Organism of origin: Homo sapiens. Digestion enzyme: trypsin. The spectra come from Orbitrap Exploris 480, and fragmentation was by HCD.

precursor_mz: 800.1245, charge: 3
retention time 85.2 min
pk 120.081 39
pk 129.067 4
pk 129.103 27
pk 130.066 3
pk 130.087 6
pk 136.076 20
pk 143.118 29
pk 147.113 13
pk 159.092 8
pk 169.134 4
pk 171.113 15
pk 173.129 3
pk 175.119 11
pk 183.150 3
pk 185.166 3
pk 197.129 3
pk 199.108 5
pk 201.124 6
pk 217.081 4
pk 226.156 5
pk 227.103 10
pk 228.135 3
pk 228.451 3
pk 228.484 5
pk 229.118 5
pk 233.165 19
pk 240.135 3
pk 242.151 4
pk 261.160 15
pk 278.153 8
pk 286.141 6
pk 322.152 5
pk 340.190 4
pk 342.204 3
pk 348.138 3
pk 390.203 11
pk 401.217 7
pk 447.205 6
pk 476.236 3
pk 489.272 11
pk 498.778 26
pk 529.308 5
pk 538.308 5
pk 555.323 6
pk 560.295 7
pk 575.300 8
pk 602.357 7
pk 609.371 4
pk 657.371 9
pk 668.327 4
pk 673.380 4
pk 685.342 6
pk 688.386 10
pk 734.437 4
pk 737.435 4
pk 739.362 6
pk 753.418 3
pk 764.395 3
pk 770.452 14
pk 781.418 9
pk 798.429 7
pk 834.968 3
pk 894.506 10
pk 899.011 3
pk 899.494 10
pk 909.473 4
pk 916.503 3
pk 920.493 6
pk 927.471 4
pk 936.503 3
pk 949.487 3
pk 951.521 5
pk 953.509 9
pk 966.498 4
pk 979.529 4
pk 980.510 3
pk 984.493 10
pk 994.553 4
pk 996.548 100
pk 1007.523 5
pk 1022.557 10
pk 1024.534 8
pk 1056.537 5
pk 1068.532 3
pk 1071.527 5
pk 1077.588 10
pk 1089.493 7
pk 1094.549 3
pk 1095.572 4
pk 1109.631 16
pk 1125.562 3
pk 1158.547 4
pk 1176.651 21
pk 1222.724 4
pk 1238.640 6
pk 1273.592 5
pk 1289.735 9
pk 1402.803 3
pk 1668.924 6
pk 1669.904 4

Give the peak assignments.
y1 +R (175.119), y3 +PE (401.217), y4 +K (529.308), y5 +Q (657.371), y6 +I (770.452), y7 +E (899.494), y8 +P (996.548), y8^2 (498.778), y9 +L (1109.631), y9^2 (555.323), y10 +I (1222.724), y14 (1668.924), y14^2 (834.968), y15^2 +K (899.011), b2 +FL (261.160), b3 +E (390.203), b4 +V (489.272), b5 +I (602.357), b9 (1077.588), b10 +V (1176.651), b11 +I (1289.735), b12 +L (1402.803), y6-NH3 (753.418), y8-NH3 (979.529), a2 (233.165), internal PE-CO (199.108), internal EV-CO (201.124), internal KP (226.156), internal PE (227.103), internal EV (229.118), internal IQ (242.151), internal LPE (340.190), internal LEV (342.204), internal PFC (348.138), internal PFCV (447.205), internal KPFC (476.236), internal PFCVI (560.295), internal PFCVIL (673.380), F immonium (120.081)

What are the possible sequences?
{"FLEVIKPFCVILPEIQKPER": "very strong, 99%"}
Probably mixed in: GLDPERIIGATDSSGELM[+15.9949]FLMK (3+, m/z 799.40): y1 (147.113), b2 (171.113), y2 (278.153), b3 (286.141), y4 (538.308), y5 (685.342), b7 (781.418), y6 (798.429), b8 (894.506), y7 (927.471), y8 (984.493), y9 (1071.527), b12 (1238.640)